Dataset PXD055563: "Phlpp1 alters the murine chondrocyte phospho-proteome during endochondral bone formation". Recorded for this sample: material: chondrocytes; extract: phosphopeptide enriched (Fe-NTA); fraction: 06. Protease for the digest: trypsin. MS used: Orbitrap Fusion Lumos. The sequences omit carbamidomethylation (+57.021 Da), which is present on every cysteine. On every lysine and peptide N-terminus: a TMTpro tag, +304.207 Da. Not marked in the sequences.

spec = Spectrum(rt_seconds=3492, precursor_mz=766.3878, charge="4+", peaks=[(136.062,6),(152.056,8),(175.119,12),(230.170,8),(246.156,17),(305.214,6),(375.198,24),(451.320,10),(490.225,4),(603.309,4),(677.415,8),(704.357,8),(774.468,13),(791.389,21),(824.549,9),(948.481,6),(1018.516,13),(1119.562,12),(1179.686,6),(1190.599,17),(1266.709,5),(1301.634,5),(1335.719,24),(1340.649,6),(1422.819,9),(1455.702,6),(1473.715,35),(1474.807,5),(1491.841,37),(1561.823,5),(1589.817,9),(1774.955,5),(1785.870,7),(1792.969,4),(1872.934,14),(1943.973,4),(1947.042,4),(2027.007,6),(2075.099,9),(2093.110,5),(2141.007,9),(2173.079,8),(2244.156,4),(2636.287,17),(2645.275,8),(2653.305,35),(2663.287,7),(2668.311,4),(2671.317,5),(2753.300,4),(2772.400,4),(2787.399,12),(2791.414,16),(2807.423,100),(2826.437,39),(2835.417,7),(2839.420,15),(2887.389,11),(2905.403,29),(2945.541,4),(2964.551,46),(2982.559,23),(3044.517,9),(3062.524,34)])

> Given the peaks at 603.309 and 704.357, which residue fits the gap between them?
For a gap of 101.048, the match is threonine (T), with residue mass 101.048.

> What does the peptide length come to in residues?
Residue count: 23.

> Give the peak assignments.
{"y(1)": 175.119, "y(2)": 246.156, "intact tag": 305.214, "y(3)": 375.198, "y(4)": 490.225, "y(5)": 603.309, "y(6)": 704.357, "y(7)": 791.389, "b(2)": 824.549, "y(10)": 1018.516, "y(11)": 1119.562, "b(5)": 1179.686, "y(12)": 1190.599, "b(6)": 1266.709, "y(13)-H2O": 1301.634, "b(7)": 1422.819, "y(15)-H2O": 1455.702, "y(15)": 1473.715, "b(8)-H3PO4": 1491.841, "a(8)": 1561.823, "b(8)": 1589.817, "b(11)-H3PO4": 1774.955, "y(18)-H3PO4": 1785.870, "b(11)": 1872.934, "b(12)": 1943.973, "b(13)-H3PO4": 1947.042, "b(13)-H2O": 2027.007, "b(15)-H3PO4": 2075.099, "y(21)-H3PO4": 2141.007, "b(15)": 2173.079, "precursor": 3062.524}

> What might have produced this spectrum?
SKPEESRS(ph)PGEATAGVSTLDEAR [99%]

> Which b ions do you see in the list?
b2, b5, b6, b7, b8, b11, b12 and b15.

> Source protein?
Lysine-specific demethylase 4B (Kdm4b, Q91VY5), residues 411 to 433.

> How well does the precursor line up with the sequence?
The calculated m/z equals 766.3876; accordingly, the error equals +0.2 ppm.

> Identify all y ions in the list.
y1, y2, y3, y4, y5, y6, y7, y10, y11, y12 and y15.